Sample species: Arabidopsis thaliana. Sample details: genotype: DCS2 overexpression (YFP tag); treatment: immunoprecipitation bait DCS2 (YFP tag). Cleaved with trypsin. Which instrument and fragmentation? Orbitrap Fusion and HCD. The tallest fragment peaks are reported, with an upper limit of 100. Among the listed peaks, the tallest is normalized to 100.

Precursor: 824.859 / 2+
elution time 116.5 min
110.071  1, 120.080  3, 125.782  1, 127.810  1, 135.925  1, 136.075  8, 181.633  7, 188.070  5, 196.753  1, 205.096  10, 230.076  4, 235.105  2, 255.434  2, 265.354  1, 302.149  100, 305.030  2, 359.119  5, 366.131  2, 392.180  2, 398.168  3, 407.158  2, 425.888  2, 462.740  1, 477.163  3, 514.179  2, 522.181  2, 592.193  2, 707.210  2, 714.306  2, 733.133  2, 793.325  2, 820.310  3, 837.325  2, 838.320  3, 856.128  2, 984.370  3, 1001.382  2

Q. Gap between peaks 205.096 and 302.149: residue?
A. Observed difference: 97.053. Matching residue: proline (P). Residue mass: 97.053.

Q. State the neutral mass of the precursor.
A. Result 1647.703 Da; calc: (m/z − 1.00728) × 2.

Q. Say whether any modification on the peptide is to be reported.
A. No modification to report.

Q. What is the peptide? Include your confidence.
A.
- DNEYSDLYYAIPW | secure

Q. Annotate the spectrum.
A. 136.08 is immonium Y, 205.10 is y1, 230.08 is b2, 235.11 is int. YA, 302.15 is y2, 359.12 is b3, 366.13 is int. YSD, 392.18 is int. DLY, 398.17 is int. YYA, 407.16 is int. NEY, 522.18 is b4, 592.19 is b5-17, 707.21 is b6-17, 837.33 is b7

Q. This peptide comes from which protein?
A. Delta(24)-sterol reductase (DIM, Q39085), residues 202 to 214.

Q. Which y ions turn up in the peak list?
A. y1 and y2.

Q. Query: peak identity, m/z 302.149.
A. The ion at m/z 302.149 is y2, corresponding to the last 2 residues (PW), charge 1+.